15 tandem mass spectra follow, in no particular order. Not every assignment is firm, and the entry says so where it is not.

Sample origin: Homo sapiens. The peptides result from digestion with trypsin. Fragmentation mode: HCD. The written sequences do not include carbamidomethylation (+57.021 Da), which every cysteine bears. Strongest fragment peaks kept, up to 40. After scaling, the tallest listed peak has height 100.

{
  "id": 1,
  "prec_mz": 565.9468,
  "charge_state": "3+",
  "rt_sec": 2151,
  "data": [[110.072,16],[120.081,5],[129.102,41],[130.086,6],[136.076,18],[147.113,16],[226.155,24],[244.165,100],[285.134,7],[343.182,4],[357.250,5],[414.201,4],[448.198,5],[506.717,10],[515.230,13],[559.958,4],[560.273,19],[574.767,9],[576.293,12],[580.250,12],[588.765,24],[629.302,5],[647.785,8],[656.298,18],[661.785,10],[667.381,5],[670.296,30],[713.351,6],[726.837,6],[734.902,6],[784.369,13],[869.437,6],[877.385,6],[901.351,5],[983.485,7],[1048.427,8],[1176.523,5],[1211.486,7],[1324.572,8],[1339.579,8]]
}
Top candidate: KYFHHNSDFYIPK, 99%
What each peak is: 147.113 y1 | 244.165 y2 | 357.250 y3 | 667.381 y5 | 869.437 y7 | 983.485 y8 | 629.302 y10++ | 784.369 y12++ | 576.293 b4 | 713.351 b5 | 414.201 b6++ | 515.230 b8++ | 1176.523 b9 | 588.765 b9++ | 1339.579 b10 | 670.296 b10++ | 726.837 b11++ | 129.102 y1-H2O | 130.086 y1-NH3 | 226.155 y2-H2O | 506.717 b8-NH3++ | 580.250 b9-NH3++ | 661.785 b10-NH3++ | 560.273 precursor-NH3+++ | 285.134 internal FH | 448.198 internal YFH | 110.072 imm. H | 120.081 imm. F | 136.076 imm. Y

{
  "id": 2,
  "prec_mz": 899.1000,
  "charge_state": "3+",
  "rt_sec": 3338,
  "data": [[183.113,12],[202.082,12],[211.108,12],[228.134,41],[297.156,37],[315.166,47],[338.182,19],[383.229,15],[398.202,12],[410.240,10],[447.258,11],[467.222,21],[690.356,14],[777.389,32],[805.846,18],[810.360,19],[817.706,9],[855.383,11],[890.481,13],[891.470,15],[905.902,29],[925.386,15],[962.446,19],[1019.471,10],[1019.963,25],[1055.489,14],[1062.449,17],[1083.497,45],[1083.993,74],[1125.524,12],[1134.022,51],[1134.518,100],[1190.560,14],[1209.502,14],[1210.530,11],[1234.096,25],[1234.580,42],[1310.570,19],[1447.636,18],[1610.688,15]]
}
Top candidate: INSLTGANITVYHTFHDEVDEYR with an M+1 precursor, 90%
What each peak is: 338.182 y2 | 467.222 y3 | 810.360 y6 | 925.386 y7 | 1062.449 y8 | 1209.502 y9 | 1310.570 y10 | 1447.636 y11 | 1610.688 y12 | 805.846 y12++ | 855.383 y13++ | 905.902 y14++ | 962.446 y15++ | 1019.471 y16++ | 1083.497 y18++ | 1134.022 y19++ | 1190.560 y20++ | 228.134 b2 | 315.166 b3 | 211.108 b2-NH3 | 297.156 b3-H2O | 410.240 b4-H2O | 202.082 internal NS | 1019.963 y16++ isotope | 1083.993 y18++ isotope | 1134.518 y19++ isotope

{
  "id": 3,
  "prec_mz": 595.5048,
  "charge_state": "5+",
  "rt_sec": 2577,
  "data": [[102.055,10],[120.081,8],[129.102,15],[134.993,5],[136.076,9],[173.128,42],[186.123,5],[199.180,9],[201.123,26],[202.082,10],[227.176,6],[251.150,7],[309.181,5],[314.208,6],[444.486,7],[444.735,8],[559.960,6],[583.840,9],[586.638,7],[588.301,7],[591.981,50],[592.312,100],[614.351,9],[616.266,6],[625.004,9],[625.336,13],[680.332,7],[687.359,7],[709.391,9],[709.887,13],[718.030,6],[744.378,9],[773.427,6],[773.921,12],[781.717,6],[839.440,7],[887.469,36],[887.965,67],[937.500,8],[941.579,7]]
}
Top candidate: SLLSNVEGDNAVPMQHN[+0.9840]NRPTQPLKGR, 65%; alternatively SLLSNVEGDNAVPMQHNN[+0.9840]RPTQPLKGR, 10%; alternatively SLLSNVEGDNAVPMQ[+0.9840]HNNRPTQPLKGR, 10%; alternatively SLLSNVEGDNAVPMQHNNRPTQ[+0.9840]PLKGR, 5%
Too few site-determining ions to place the modification firmly.
What each peak is for the first candidate: 583.840 y10++ | 709.887 y12++ | 773.921 y13++ | 839.440 y14++ | 559.960 y14+++ | 887.965 y15++ | 592.312 y15+++ | 937.500 y16++ | 625.336 y16+++ | 744.378 y20+++ | 201.123 b2 | 314.208 b3 | 614.351 b6 | 173.128 a2 | 186.123 internal KG | 199.180 internal LL-CO | 202.082 internal SN | 227.176 internal LL | 102.055 imm. E

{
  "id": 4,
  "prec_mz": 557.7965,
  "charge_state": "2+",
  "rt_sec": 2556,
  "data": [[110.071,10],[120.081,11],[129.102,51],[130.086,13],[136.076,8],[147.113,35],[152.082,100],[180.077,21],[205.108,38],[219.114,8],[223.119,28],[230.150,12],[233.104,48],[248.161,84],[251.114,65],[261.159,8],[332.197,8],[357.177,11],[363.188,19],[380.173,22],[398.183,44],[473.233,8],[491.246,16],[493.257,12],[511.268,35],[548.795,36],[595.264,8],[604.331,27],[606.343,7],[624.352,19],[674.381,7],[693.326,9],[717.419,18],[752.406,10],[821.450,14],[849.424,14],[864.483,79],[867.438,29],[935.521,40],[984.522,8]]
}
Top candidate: [+42.0106]-HAFILQDTK, 99%
What each peak is: 147.113 y1 | 248.161 y2 | 363.188 y3 | 491.246 y4 | 604.331 y5 | 717.419 y6 | 864.483 y7 | 935.521 y8 | 180.077 b1 | 251.114 b2 | 398.183 b3 | 511.268 b4 | 624.352 b5 | 752.406 b6 | 867.438 b7 | 129.102 y1-H2O | 130.086 y1-NH3 | 230.150 y2-H2O | 473.233 y4-H2O | 233.104 b2-H2O | 380.173 b3-H2O | 493.257 b4-H2O | 606.343 b5-H2O | 849.424 b7-H2O | 152.082 a1 | 223.119 a2 | 548.795 precursor-H2O++ | 219.114 internal AF | 261.159 internal FI | 332.197 internal AFI | 357.177 internal LQD | 110.071 imm. H | 120.081 imm. F

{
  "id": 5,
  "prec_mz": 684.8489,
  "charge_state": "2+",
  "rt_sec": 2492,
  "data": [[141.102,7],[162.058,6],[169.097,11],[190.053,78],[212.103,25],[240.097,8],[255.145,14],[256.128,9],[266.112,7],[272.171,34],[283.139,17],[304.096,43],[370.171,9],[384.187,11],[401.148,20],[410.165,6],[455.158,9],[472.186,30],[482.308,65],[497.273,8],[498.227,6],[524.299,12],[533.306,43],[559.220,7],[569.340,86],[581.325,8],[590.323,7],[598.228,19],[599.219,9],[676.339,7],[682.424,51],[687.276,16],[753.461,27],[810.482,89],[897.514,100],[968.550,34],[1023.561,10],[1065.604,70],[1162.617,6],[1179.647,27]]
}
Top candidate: [+42.0106]-M[+15.9949]NPASGALSPLPR, 99%
What each peak is: 272.171 y2 | 482.308 y4 | 569.340 y5 | 682.424 y6 | 753.461 y7 | 810.482 y8 | 897.514 y9 | 968.550 y10 | 1065.604 y11 | 533.306 y11++ | 1179.647 y12 | 590.323 y12++ | 190.053 b1 | 304.096 b2 | 401.148 b3 | 472.186 b4 | 559.220 b5 | 687.276 b7 | 255.145 y2-NH3 | 524.299 y11-H2O++ | 1162.617 y12-NH3 | 581.325 y12-H2O++ | 240.097 b2-CH4SO | 455.158 b4-NH3 | 598.228 b6-H2O | 162.058 a1 | 676.339 precursor-NH3++ | 141.102 internal PA-CO | 169.097 internal PA | 212.103 internal NP | 256.128 internal PAS | 283.139 internal NPA | 370.171 internal NPAS | 384.187 internal PASGA | 497.273 internal PASGAL

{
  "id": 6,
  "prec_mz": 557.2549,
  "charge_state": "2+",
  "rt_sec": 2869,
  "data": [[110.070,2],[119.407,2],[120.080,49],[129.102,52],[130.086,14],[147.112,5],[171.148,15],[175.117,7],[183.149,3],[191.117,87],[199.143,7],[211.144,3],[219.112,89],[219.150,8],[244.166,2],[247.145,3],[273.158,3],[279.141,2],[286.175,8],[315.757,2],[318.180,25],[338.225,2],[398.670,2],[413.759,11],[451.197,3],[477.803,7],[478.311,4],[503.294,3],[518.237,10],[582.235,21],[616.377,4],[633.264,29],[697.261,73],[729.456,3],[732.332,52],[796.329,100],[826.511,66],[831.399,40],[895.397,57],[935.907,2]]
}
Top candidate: AFVVDMM[+15.9949]ER, 95%
What each peak is: 175.117 y1 | 451.197 y3 | 582.235 y4 | 697.261 y5 | 796.329 y6 | 398.670 y6++ | 895.397 y7 | 219.112 b2 | 318.180 b3 | 518.237 y4-CH4SO | 633.264 y5-CH4SO | 732.332 y6-CH4SO | 831.399 y7-CH4SO | 191.117 a2 | 171.148 internal VV-CO | 199.143 internal VV | 219.150 internal FV-CO | 247.145 internal FV | 120.080 imm. F

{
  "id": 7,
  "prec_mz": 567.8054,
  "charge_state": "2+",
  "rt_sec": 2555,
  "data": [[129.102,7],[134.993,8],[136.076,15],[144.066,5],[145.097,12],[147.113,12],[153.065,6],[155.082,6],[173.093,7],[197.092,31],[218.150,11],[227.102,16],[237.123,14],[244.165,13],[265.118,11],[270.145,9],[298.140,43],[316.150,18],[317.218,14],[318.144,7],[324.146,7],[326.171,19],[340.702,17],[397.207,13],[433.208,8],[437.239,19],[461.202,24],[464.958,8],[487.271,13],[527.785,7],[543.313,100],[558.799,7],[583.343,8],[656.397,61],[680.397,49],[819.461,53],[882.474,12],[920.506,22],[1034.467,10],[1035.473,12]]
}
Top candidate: [+42.0106]-TATYLPEVAK, 99%
What each peak is: 147.113 y1 | 218.150 y2 | 317.218 y3 | 543.313 y5 | 656.397 y6 | 819.461 y7 | 920.506 y8 | 144.066 b1 | 316.150 b3 | 129.102 y1-H2O | 487.271 y9-H2O++ | 197.092 b2-H2O | 298.140 b3-H2O | 461.202 b4-H2O | 558.799 precursor-H2O++ | 145.097 internal AT-CO | 155.082 internal AT-H2O | 173.093 internal AT | 227.102 internal PE | 237.123 internal TY-CO | 265.118 internal TY | 326.171 internal PEV | 397.207 internal PEVA | 136.076 imm. Y

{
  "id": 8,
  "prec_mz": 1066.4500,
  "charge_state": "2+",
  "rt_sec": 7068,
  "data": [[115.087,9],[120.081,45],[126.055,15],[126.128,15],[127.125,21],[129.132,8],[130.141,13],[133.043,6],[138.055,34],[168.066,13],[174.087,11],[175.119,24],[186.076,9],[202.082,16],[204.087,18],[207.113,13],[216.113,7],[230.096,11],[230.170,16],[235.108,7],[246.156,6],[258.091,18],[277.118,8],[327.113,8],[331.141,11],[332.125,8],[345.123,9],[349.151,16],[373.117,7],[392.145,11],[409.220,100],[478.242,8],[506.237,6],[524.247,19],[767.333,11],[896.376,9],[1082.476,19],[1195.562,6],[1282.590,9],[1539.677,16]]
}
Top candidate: NSFEDPCSLSVENEN[+0.9840]YAR, 98%
What each peak is: 175.119 y1 | 246.156 y2 | 409.220 y3 | 524.247 y4 | 767.333 y6 | 896.376 y7 | 1082.476 y9 | 1195.562 y10 | 1282.590 y11 | 1539.677 y13 | 202.082 b2 | 349.151 b3 | 506.237 y4-H2O | 331.141 b3-H2O | 332.125 b3-NH3 | 174.087 a2 | 207.113 internal SF-CO | 230.096 internal PC-CO | 235.108 internal SF | 258.091 internal PC | 277.118 internal FE | 327.113 internal PCS-H2O | 345.123 internal PCS | 373.117 internal DPC | 392.145 internal FED | 120.081 imm. F | 133.043 imm. C(cam)

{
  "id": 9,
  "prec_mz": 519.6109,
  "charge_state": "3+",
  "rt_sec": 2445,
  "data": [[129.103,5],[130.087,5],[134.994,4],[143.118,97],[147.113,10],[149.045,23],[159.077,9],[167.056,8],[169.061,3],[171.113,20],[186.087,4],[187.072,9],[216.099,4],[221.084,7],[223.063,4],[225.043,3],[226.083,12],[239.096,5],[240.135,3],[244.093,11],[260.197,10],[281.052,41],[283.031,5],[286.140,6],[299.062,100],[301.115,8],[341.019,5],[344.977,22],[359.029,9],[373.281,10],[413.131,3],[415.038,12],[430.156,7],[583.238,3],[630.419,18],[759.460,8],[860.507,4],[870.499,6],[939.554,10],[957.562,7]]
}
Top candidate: GIDANEPTEGSILLK, 99%
What each peak is: 147.113 y1 | 260.197 y2 | 373.281 y3 | 630.419 y6 | 759.460 y7 | 860.507 y8 | 957.562 y9 | 171.113 b2 | 286.140 b3 | 129.103 y1-H2O | 130.087 y1-NH3 | 939.554 y9-H2O | 583.238 b6-NH3 | 143.118 a2 | 301.115 internal DAN | 430.156 internal DANE

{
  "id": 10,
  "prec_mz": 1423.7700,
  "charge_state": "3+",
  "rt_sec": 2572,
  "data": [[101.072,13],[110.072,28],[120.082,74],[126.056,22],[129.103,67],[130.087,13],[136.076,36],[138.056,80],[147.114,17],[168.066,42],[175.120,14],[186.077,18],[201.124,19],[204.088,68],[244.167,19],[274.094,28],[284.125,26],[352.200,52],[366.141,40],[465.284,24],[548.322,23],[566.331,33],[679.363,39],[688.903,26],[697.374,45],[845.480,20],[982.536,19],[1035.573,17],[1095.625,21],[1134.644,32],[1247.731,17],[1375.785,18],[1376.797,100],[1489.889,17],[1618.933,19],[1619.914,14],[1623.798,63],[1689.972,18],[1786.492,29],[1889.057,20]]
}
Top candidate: TIHLTMPQLVLQGSYDLQDLLAQAELPAILHTELNLQK with an M+1 precursor, 80%; alternatively TIHLTMPQLVLQGSYDLQ[+0.9840]DLLAQAELPAILHTELNLQK, 10%
What each peak is for the first candidate: 147.114 y1 | 845.480 y7 | 982.536 y8 | 1095.625 y9 | 548.322 y9++ | 1376.797 y12 | 688.903 y12++ | 1489.889 y13 | 1618.933 y14 | 1689.972 y15 | 1889.057 y17 | 1786.492 y32++ | 352.200 b3 | 465.284 b4 | 566.331 b5 | 697.374 b6 | 1035.573 b9 | 1134.644 b10 | 1247.731 b11 | 1375.785 b12 | 129.103 y1-H2O | 130.087 y1-NH3 | 679.363 b6-H2O | 101.072 imm. Q | 110.072 imm. H | 136.076 imm. Y

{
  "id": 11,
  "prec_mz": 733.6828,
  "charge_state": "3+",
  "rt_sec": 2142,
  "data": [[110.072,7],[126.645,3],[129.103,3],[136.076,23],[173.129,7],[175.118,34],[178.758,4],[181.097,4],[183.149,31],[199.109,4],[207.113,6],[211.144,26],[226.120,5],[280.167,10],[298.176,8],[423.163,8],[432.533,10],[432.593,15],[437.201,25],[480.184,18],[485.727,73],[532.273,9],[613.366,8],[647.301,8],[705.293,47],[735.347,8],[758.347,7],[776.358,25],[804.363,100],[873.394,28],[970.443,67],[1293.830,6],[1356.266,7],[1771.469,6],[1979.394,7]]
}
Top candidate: [+42.0106]-GGEHGPQVPLSQPPEDELDR, 90%
What each peak is: 175.118 y1 | 532.273 y4 | 647.301 y5 | 873.394 y7 | 437.201 y7++ | 970.443 y8 | 485.727 y8++ | 423.163 b4 | 480.184 b5 | 705.293 b7 | 804.363 b8 | 183.149 internal PL-CO | 211.144 internal PL | 226.120 internal PQ | 280.167 internal PLS-H2O | 298.176 internal PLS | 110.072 imm. H

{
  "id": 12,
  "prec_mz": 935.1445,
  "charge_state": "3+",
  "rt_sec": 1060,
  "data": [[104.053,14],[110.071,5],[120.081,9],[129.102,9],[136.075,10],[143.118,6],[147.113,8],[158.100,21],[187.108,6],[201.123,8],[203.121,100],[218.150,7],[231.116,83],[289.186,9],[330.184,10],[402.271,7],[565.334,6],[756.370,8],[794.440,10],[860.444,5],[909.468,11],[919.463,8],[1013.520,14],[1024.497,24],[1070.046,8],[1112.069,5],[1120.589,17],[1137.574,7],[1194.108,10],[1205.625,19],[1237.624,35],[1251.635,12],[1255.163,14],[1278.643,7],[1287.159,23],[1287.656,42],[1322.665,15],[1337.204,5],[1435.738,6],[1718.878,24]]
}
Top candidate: MVVSM[+15.9949]TLGLHPWIANIDDTQYLAAK, 99%
What each peak is: 147.113 y1 | 218.150 y2 | 289.186 y3 | 402.271 y4 | 565.334 y5 | 794.440 y7 | 909.468 y8 | 1024.497 y9 | 1137.574 y10 | 1251.635 y11 | 1322.665 y12 | 1435.738 y13 | 1718.878 y15 | 1013.520 y18++ | 1120.589 y20++ | 1194.108 y21++ | 1237.624 y22++ | 1287.159 y23++ | 231.116 b2 | 330.184 b3 | 129.102 y1-H2O | 201.123 y2-NH3 | 919.463 y16-H2O++ | 1112.069 y20-NH3++ | 1205.625 y22-CH4SO++ | 1255.163 y23-CH4SO++ | 1278.643 y23-NH3++ | 203.121 a2 | 187.108 internal VS | 104.053 imm. M | 110.071 imm. H | 136.075 imm. Y | 1287.656 y23++ isotope

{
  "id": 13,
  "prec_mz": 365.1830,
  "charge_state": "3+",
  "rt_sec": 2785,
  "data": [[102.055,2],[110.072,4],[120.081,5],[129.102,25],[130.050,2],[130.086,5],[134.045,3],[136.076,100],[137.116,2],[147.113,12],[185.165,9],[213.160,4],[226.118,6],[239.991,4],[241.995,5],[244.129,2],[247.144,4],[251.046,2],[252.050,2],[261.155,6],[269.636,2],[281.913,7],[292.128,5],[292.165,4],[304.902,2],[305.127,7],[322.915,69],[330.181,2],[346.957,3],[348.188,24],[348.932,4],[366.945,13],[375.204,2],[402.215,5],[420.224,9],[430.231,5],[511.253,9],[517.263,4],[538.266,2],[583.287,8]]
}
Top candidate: KYQYYSNK, 99%
What each peak is: 147.113 y1 | 261.155 y2 | 348.188 y3 | 511.253 y4 | 292.165 b2 | 420.224 b3 | 583.287 b4 | 129.102 y1-H2O | 130.086 y1-NH3 | 244.129 y2-NH3 | 330.181 y3-H2O | 402.215 b3-H2O | 292.128 internal YQ | 136.076 imm. Y

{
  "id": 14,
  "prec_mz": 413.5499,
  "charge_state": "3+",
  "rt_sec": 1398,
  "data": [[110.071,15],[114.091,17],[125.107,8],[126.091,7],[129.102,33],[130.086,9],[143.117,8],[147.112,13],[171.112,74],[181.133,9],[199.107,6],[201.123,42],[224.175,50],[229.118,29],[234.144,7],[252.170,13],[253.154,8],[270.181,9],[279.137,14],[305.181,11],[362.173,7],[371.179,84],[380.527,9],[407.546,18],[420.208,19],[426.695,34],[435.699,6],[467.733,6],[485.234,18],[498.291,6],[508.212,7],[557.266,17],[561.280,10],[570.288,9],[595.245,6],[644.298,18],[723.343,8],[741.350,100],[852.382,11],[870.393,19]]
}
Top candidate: [+42.0106]-VKVEPSHDASK, 99%
What each peak is: 147.112 y1 | 234.144 y2 | 305.181 y3 | 420.208 y4 | 557.266 y5 | 279.137 y5++ | 644.298 y6 | 741.350 y7 | 371.179 y7++ | 870.393 y8 | 435.699 y8++ | 485.234 y9++ | 270.181 b2 | 498.291 b4 | 467.733 b8++ | 129.102 y1-H2O | 130.086 y1-NH3 | 723.343 y7-H2O | 362.173 y7-H2O++ | 852.382 y8-H2O | 426.695 y8-H2O++ | 252.170 b2-H2O | 253.154 b2-NH3 | 114.091 a1 | 407.546 precursor-H2O+++ | 201.123 internal VE-CO | 229.118 internal VE | 508.212 internal PSHDA | 595.245 internal PSHDAS | 110.071 imm. H

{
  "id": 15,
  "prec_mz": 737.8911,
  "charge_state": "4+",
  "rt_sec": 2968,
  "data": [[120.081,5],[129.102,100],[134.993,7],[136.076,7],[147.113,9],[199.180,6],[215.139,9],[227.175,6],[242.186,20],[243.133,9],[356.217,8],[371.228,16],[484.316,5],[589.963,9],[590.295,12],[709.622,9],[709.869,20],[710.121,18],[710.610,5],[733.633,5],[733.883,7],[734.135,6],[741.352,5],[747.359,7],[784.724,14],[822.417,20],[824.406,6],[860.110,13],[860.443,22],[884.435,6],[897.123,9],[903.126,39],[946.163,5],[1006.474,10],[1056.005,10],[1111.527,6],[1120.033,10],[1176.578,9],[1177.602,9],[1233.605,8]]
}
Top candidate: LKEILLQVEDERKMAEQYKEQAEK, 90%
What each peak is: 147.113 y1 | 884.435 y14++ | 589.963 y14+++ | 1006.474 y16++ | 1056.005 y17++ | 1120.033 y18++ | 1176.578 y19++ | 784.724 y19+++ | 822.417 y20+++ | 860.110 y21+++ | 903.126 y22+++ | 709.622 y23++++ | 242.186 b2 | 371.228 b3 | 484.316 b4 | 129.102 y1-H2O | 1111.527 y18-NH3++ | 733.633 precursor-NH3++++ | 199.180 internal IL-CO | 215.139 internal EI-CO | 227.175 internal IL | 243.133 internal EI | 356.217 internal EIL | 136.076 imm. Y | 590.295 y14+++ isotope | 709.869 y23++++ isotope | 710.121 y23++++ 2nd isotope | 733.883 precursor-NH3++++ isotope | 734.135 precursor-NH3++++ 2nd isotope | 860.443 y21+++ isotope